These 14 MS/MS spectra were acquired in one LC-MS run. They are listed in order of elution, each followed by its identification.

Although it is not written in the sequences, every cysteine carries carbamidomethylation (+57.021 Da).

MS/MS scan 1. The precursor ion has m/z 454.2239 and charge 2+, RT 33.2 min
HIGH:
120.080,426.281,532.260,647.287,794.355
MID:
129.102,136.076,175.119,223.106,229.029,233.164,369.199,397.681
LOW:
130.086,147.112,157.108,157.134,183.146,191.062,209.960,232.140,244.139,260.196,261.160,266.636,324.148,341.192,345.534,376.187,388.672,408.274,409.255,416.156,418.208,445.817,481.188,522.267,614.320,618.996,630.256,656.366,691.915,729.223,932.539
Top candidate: LFDYHGR
Estimated probability: 99%
Alternative assignments: none
Peaks accounted for: {"y1+": 175.12, "y2+": 232.14, "y3+": 369.20, "y4+": 532.26, "y4++": 266.64, "y5+": 647.29, "y5++": 324.15, "y6+": 794.36, "y6++": 397.68, "b2+": 261.16, "b3+": 376.19, "y1-H2O+": 157.11, "y5-NH3+": 630.26, "y6-H2O++": 388.67, "a2+": 233.16, "int DYH": 416.16, "immonium F": 120.08, "immonium Y": 136.08}

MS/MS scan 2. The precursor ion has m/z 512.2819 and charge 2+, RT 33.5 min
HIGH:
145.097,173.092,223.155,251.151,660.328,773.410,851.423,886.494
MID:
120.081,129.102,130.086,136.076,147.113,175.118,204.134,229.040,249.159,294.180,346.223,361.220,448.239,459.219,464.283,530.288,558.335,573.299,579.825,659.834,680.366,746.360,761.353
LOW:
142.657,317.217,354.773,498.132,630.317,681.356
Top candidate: HLLSPDVSR
Estimated probability: 99%
Alternative assignments: none
Peaks accounted for: {"y1+": 175.12, "y3+": 361.22, "y5+": 573.30, "y6+": 660.33, "y7+": 773.41, "y8+": 886.49, "b2+": 251.15, "y4-NH3+": 459.22, "b3-H2O+": 346.22, "a2+": 223.16}

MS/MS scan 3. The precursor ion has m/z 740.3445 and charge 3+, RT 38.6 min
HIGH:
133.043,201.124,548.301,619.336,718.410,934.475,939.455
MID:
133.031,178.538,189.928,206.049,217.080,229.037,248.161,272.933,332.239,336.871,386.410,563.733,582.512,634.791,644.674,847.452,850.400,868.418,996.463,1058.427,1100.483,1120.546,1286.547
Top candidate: EVPREEGAACGESEVAGATATK
Estimated probability: 90%
Alternative assignments: none
Peaks accounted for: {"y2+": 248.16, "y6+": 548.30, "y7+": 619.34, "y8+": 718.41, "y9+": 847.45, "y10+": 934.48, "y12+": 1120.55, "b8+": 868.42, "b9+": 939.46, "b8-H2O+": 850.40, "a2+": 201.12, "int ES": 217.08, "immonium C(cam)": 133.04}

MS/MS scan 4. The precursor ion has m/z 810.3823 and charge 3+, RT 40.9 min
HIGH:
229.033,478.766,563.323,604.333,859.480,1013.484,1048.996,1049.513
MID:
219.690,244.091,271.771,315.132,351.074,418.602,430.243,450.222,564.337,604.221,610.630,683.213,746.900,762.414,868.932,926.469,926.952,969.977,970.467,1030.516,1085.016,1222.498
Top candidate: SSSAASSDDEREPPGPPGAAPPPPR
Estimated probability: 90%
Alternative assignments: none
Peaks accounted for: {"y5+": 563.32, "y8+": 762.41, "y9+": 859.48, "y9++": 430.24, "y10++": 478.77, "y13++": 604.33, "y15++": 746.90, "y17++": 868.93, "y18++": 926.47, "y19++": 969.98, "y20++": 1013.48, "y21++": 1049.00, "b12+": 1222.50, "b3-H2O+": 244.09, "b4-H2O+": 315.13}

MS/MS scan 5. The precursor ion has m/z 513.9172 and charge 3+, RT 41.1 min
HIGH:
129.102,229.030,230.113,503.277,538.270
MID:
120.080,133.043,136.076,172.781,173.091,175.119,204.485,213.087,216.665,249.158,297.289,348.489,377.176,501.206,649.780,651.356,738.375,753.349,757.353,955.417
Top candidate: KLPDMGCSLPEHR
Estimated probability: 90%
Alternative assignments: none
Peaks accounted for: {"y1+": 175.12, "y4+": 538.27, "y5+": 651.36, "y6+": 738.38, "y8+": 955.42, "y11++": 649.78, "immonium C(cam)": 133.04}

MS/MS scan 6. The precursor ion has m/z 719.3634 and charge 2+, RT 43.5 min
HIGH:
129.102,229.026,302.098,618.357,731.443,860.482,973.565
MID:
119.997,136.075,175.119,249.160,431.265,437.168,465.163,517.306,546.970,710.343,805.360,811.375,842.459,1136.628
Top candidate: ADDYIEITGAGGKK
Estimated probability: 90%
Alternative assignments: none
Peaks accounted for: {"y6+": 517.31, "y7+": 618.36, "y8+": 731.44, "y9+": 860.48, "y10+": 973.57, "y11+": 1136.63, "b3+": 302.10, "b4+": 465.16, "y1-H2O+": 129.10, "a4+": 437.17, "immonium Y": 136.08}

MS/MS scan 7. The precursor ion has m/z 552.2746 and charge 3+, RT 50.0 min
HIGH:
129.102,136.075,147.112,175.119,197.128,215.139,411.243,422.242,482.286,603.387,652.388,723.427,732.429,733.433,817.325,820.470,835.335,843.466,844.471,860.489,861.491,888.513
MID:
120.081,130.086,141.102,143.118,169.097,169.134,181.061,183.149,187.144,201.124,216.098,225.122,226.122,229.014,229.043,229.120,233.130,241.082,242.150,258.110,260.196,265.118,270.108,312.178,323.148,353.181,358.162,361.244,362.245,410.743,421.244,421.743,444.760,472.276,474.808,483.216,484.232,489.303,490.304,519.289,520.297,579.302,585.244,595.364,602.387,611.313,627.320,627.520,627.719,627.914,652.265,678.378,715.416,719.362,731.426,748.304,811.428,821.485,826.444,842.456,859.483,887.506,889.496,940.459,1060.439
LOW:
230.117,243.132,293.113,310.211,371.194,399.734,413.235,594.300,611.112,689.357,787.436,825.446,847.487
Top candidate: NAHFDYSPAGLAVHR
Estimated probability: 99%
Alternative assignments: none
Peaks accounted for: {"y1+": 175.12, "y2+": 312.18, "y3+": 411.24, "y4+": 482.29, "y5+": 595.36, "y6+": 652.39, "y7+": 723.43, "y8+": 820.47, "y8++": 410.74, "b3+": 323.15, "b5+": 585.24, "b6+": 748.30, "b7+": 835.34, "b10+": 1060.44, "y4-NH3++": 233.13, "y9-H2O+": 889.50, "b7-H2O+": 817.33, "int AGL": 242.15, "immonium F": 120.08, "immonium Y": 136.08}
Likely co-fragmented peptide: ELQELQTIK (2+), giving y1+ 147.11, b2+ 243.13, y2+ 260.20, y3+ 361.24, b3+ 371.19, y4+ 489.30, y5+ 602.39, y6+ 731.43, y7+ 859.48

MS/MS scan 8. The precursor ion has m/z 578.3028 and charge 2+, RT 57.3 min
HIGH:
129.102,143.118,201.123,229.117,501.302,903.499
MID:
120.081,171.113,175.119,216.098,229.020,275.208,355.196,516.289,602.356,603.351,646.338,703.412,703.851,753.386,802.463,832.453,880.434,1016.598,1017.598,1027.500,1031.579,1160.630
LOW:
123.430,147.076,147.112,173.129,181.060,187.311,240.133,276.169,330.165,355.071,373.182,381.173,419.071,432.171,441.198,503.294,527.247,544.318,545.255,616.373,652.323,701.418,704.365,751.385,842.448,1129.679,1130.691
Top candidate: KFEVLFCGR
Estimated probability: 90%
Alternative assignments: none
Peaks accounted for: {"y1+": 175.12, "y5+": 652.32, "y6+": 751.39, "y7+": 880.43, "y8+": 1027.50, "b2+": 276.17, "immonium F": 120.08}
Likely co-fragmented peptide: VEVDMEKAESLQVTR (3+), giving b2+ 229.12, y4+ 503.29, y5+ 616.37, y6+ 703.41, y7+ 832.45, y9+ 1031.58, y10+ 1160.63

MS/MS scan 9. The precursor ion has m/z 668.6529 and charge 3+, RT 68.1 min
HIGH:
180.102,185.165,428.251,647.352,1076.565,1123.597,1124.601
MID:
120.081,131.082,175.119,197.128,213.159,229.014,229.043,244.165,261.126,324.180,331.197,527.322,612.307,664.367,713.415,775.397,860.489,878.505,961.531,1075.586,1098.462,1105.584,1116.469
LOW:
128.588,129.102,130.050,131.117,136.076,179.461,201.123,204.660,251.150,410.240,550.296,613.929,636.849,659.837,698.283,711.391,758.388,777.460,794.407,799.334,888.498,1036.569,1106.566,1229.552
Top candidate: SAECLHTTSELQPFLDR
Estimated probability: 90%
Alternative assignments: none
Peaks accounted for: {"y1+": 175.12, "y4+": 550.30, "y5+": 647.35, "y5++": 324.18, "y6+": 775.40, "y7+": 888.50, "b6+": 698.28, "b7+": 799.33, "b10+": 1116.47, "b11+": 1229.55, "y6-NH3+": 758.39, "b10-H2O+": 1098.46, "a2+": 131.08, "immonium F": 120.08}
Likely co-fragmented peptide: IM(ox)NTFSVVPSPK (2+), giving y2+ 244.17, b2+ 261.13, y3+ 331.20, y4+ 428.25, y5+ 527.32, y7+ 713.42, y8+ 860.49, y9+ 961.53, y10+ 1075.59

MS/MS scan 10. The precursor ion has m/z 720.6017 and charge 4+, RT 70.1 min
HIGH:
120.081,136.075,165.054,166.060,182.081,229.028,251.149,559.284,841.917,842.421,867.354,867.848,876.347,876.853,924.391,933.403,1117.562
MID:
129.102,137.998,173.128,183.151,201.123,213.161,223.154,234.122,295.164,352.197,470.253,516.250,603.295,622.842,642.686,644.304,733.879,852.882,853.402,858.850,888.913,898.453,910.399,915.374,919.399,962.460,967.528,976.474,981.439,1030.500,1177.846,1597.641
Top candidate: KYQTQCQFLSEGYAAHLAALEASHR
Estimated probability: 90%
Alternative assignments: none
Peaks accounted for: {"y4+": 470.25, "y9+": 967.53, "y14++": 733.88, "y16++": 841.92, "y17++": 898.45, "b14++": 852.88, "b7-H2O+": 919.40, "immonium F": 120.08, "immonium Y": 136.08, "y16++ M+1": 842.42}

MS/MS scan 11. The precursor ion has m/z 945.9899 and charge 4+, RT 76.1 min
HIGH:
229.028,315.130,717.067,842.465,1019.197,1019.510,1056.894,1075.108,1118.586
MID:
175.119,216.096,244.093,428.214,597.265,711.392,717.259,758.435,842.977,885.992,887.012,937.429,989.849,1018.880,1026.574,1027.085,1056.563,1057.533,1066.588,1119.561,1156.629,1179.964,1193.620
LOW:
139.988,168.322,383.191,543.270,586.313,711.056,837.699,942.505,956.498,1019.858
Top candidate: QDALWISTSSAGTGGAEPPALSPAPASPARPVSPAPGRR
Estimated probability: 90%
Alternative assignments: none
Peaks accounted for: {"y1+": 175.12, "y15++": 758.44, "y17++": 842.47, "y18++": 885.99, "y21++": 1026.57, "y22++": 1075.11, "y22+++": 717.07, "y32+++": 989.85, "y33+++": 1018.88, "y34+++": 1056.56, "y35+++": 1118.59, "y37+++": 1179.96, "b2+": 244.09, "b3+": 315.13, "b4+": 428.21, "y22-NH3++": 1066.59, "b5-NH3+": 597.27, "a2+": 216.10, "y21++ M+1": 1027.09, "y34+++ M+1": 1056.89}

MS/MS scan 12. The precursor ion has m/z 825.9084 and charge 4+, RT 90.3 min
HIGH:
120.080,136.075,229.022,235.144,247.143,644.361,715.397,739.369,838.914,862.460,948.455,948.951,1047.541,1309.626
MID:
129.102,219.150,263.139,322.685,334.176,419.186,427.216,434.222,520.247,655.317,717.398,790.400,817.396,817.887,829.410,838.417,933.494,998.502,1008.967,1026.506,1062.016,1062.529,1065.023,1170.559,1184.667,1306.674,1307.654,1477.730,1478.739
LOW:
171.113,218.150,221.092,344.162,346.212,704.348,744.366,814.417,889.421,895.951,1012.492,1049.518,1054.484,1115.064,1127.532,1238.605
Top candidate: VYAADPYHHALAPAPTYGVGAMNAFAPLTDAK
Estimated probability: 99%
Alternative assignments: none
Peaks accounted for: {"y2+": 218.15, "y4+": 434.22, "y6+": 644.36, "y6++": 322.69, "y7+": 715.40, "y8+": 862.46, "y9+": 933.49, "y10+": 1047.54, "b2+": 263.14, "b3+": 334.18, "b5+": 520.25, "b9+": 1054.48, "b11+": 1238.61, "b12+": 1309.63, "b12++": 655.32, "b14+": 1477.73, "b14++": 739.37, "b16++": 838.42, "b18++": 948.46, "b20++": 1026.51, "b21++": 1062.02, "b22++": 1127.53, "y1-H2O+": 129.10, "y23-H2O++": 1115.06, "b16-H2O++": 829.41, "a2+": 235.14, "int YG": 221.09, "int PLTD": 427.22, "immonium F": 120.08, "immonium Y": 136.08, "b16++ M+1": 838.91, "b18++ M+1": 948.95, "b14+ M+1": 1478.74}

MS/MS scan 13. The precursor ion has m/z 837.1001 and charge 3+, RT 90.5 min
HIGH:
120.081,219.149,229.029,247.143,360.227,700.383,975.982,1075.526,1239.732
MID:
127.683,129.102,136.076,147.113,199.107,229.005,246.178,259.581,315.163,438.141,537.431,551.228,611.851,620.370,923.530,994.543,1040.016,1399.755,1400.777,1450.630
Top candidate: VFLAECYNLCPEQDKILVAVK
Estimated probability: 90%
Alternative assignments: none
Peaks accounted for: {"y1+": 147.11, "y2+": 246.18, "y11+": 1239.73, "y11++": 620.37, "y12+": 1399.76, "y12++": 700.38, "y17++": 1040.02, "y18++": 1075.53, "b2+": 247.14, "b3+": 360.23, "y1-H2O+": 129.10, "y11-NH3++": 611.85, "a2+": 219.15, "int CYN": 438.14, "int CYNL": 551.23, "immonium F": 120.08, "immonium Y": 136.08}

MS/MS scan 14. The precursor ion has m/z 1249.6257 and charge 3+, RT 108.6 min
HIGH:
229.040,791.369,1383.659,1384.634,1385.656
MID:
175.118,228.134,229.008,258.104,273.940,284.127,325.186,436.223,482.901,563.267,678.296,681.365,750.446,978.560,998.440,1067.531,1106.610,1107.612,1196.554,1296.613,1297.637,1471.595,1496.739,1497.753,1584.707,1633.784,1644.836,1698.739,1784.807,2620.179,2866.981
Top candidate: VQEPGAVLLAQPGEALAEASGDFISTQYILDCVER
Estimated probability: 90%
Alternative assignments: none
Peaks accounted for: {"y1+": 175.12, "y4+": 563.27, "y5+": 678.30, "y6+": 791.37, "y8+": 1067.53, "y10+": 1296.61, "y11+": 1383.66, "y12+": 1496.74, "b2+": 228.13, "b7+": 681.37, "b10+": 978.56, "b11+": 1106.61, "b4-H2O+": 436.22, "int PGAV": 325.19, "b11+ M+1": 1107.61, "y12+ M+1": 1497.75}

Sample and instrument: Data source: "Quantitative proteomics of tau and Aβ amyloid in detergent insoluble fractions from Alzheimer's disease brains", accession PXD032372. Material from Homo sapiens was analysed. Recorded for this sample: material: frontal cortex; clinical group: Alzheimer's disease. Proteolytic enzyme: trypsin. Run on Orbitrap Eclipse, fragmented with HCD.